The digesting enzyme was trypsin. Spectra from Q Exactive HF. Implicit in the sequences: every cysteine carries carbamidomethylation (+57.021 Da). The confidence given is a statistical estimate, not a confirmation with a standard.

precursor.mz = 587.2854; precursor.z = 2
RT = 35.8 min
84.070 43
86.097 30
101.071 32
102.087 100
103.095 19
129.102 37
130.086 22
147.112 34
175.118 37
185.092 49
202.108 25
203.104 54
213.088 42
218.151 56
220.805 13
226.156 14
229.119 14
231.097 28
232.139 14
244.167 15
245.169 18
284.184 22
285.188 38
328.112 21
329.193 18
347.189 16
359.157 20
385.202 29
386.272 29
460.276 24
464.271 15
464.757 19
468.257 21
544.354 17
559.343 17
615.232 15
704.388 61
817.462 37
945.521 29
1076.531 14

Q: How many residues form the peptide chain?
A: Residue count: 11.

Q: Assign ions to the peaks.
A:
| m/z | ion |
|---|---|
| 218.151 | y2 |
| 185.092 | a2 |
| 213.088 | b2 |
| 129.102 | y1-H2O |
| 147.112 | y1 |
| 86.097 | imm. L/I |
| 460.276 | y4 |
| 130.086 | y1-NH3 |
| 328.112 | b3 |
| 559.343 | y5 |
| 347.189 | y3 |
| 615.232 | b6 |
| 1076.531 | y10 |

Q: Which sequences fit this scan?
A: PDDGTEVIEAK - 99%

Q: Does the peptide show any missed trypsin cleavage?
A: The peptide contains none.